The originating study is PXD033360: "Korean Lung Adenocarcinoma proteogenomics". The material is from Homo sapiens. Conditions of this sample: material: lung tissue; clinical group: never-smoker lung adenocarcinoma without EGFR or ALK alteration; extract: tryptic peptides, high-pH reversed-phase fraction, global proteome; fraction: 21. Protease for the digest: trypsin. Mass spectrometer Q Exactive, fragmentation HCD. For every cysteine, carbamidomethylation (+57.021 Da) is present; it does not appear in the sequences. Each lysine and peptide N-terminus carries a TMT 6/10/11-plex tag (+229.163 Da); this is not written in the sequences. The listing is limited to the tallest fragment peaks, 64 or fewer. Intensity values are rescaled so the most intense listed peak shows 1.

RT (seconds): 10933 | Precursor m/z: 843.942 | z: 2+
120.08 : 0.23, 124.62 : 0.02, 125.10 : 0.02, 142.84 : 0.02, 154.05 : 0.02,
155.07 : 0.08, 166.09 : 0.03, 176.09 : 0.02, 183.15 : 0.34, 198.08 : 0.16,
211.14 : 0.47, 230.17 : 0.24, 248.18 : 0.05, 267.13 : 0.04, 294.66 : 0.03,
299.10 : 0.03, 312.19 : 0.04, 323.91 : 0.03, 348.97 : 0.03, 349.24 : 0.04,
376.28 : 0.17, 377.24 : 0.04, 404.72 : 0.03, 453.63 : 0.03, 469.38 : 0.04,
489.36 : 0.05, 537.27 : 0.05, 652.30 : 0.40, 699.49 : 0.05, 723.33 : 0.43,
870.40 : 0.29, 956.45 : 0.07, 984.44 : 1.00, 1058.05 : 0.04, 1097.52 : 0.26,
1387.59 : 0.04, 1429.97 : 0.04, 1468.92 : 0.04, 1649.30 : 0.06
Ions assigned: 166.09 -> y_1, 267.13 -> y_2, 377.24 -> b_1, 537.27 -> b_2, 652.30 -> b_3, 723.33 -> b_4, 870.40 -> b_5, 984.44 -> b_6, 1097.52 -> b_7, 349.24 -> a_1, 956.45 -> a_6, 183.15 -> internal IP-CO, 211.14 -> internal IP, 120.08 -> imm F, 230.17 -> tag ion
Peptide: FCDAFNIPLITF
Confidence: confident, 99%
Also possible: none in contention
Mods: only the fixed ones | Molecular formula: C78[13C]4H120N15[15N]O20S | Monoisotopic mass: 1685.8690 Da | Explained intensity: 77% | Cleavages seen: 9 of 11 | Protein's organism: Homo sapiens | Termini: one end was not made by the enzyme | Stretches of unproven order: P8-I10